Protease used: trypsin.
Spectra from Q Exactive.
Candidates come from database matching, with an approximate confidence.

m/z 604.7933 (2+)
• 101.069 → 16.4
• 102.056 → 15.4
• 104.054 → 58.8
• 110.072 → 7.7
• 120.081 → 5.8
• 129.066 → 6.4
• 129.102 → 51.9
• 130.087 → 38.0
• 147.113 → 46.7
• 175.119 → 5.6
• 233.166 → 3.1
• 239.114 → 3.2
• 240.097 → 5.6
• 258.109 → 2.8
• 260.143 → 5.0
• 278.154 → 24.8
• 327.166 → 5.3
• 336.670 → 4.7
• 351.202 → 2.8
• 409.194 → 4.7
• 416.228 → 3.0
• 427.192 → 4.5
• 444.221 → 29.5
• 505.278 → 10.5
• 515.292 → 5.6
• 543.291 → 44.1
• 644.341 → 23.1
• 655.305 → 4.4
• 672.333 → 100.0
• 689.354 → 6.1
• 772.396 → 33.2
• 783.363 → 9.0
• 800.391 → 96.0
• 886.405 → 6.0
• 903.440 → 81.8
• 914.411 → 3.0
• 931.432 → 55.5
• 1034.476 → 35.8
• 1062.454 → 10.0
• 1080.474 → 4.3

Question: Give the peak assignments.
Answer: 102.056 [imm(E)] | 104.054 [imm(M)] | 129.102 [y1-H2O+] | 130.087 [y1-NH3+] | 147.113 [y1+] | 240.097 [internal-EQ-H2O] | 258.109 [internal-EQ] | 260.143 [y2-H2O+] | 278.154 [y2+] | 336.670 [b6++] | 409.194 [y3+] | 416.228 [a4+] | 427.192 [b4-NH3+] | 444.221 [b4+] | 515.292 [a5+] | 543.291 [b5+] | 644.341 [a6+] | 655.305 [b6-NH3+] | 672.333 [b6+] | 772.396 [a7+] | 783.363 [b7-NH3+] | 800.391 [b7+] | 903.440 [a8+] | 914.411 [b8-NH3+] | 931.432 [b8+] | 1034.476 [y9-H2O+]

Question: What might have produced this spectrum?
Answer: RGTEVEQMMK - confident, 99%

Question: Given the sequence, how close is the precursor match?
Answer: m/z (calc) = 604.7917; error = +2.6 ppm.

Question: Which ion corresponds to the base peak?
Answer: m/z 672.333 represents b6+, namely the first 6 residues (RGTEVE), charge 1+.

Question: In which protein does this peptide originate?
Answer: V-type ATP synthase alpha chain (atpA, A0AA87NS60, Treponema medium), residues 460 to 469 (shared; other genes: 1).